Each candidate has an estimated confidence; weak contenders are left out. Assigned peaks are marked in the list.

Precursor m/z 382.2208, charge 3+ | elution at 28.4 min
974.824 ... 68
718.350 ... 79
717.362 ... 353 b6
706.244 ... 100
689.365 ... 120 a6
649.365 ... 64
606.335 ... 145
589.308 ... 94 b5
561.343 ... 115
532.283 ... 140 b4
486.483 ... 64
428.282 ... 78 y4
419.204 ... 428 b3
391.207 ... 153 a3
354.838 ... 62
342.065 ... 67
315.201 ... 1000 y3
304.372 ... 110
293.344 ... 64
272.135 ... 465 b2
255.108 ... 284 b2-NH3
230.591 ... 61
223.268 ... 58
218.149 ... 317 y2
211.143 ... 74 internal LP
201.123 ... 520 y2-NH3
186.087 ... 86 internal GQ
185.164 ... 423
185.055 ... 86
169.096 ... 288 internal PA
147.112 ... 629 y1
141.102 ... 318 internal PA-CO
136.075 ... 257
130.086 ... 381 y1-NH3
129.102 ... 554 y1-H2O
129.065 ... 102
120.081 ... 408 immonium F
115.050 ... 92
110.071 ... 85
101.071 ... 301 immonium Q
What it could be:
1. DRFLGQLPAK	99%
Modifications: none; Error: +0.5 ppm; Bond coverage: 8 of 9; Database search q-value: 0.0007; Precursor neutral mass: 1143.641 Da; Order not shown by the fragments: D1-R2

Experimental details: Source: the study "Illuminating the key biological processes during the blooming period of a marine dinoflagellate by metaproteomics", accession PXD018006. The sample derives from Prorocentrum donghaiense. Sample conditions: material: cells (field phytoplankton); setting: coastal sea, dinoflagellate bloom area; extract: tryptic peptides, high-pH reversed-phase fraction. Peptides were generated by digestion with trypsin. The fragmentation method was HCD, and the measurements were made on Q Exactive HF.